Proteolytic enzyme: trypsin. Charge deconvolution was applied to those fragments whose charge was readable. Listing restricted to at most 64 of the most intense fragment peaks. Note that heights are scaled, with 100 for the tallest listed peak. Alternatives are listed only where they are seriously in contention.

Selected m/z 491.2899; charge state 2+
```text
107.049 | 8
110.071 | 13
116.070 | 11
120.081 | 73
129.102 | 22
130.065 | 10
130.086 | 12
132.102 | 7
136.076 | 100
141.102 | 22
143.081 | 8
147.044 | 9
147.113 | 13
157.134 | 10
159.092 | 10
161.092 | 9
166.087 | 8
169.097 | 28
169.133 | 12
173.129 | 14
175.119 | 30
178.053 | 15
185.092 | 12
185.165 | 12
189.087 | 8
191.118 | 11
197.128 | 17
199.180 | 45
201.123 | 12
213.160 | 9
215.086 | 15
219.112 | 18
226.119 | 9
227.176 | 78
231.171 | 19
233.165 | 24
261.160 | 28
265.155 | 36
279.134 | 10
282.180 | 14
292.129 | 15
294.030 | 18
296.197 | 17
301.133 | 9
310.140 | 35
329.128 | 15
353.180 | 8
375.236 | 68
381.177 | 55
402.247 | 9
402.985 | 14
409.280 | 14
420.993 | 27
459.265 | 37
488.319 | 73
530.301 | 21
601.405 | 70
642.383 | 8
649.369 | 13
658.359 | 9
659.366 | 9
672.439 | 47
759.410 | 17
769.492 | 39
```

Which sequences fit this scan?
[Gln->pyro-Glu]-QTPALISLR, 99%

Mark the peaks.
175.12 [y1+]; 185.09 [a2+]; 282.18 [PAL internal]; 292.13 [b3-H2O+]; 310.14 [b3+]; 353.18 [a4+]; 375.24 [y3+]; 381.18 [b4+]; 488.32 [y4+]; 601.41 [y5+]; 672.44 [y6+]; 769.49 [y7+]

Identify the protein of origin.
Aldo-keto reductase family 1, member C-like (Akr1cl, Q3UXL1), residues 249 to 257.

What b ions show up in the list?
b3 and b4.

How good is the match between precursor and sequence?
Calculation gives m/z 491.2900, hence an error of -0.2 ppm.

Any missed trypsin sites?
It has none.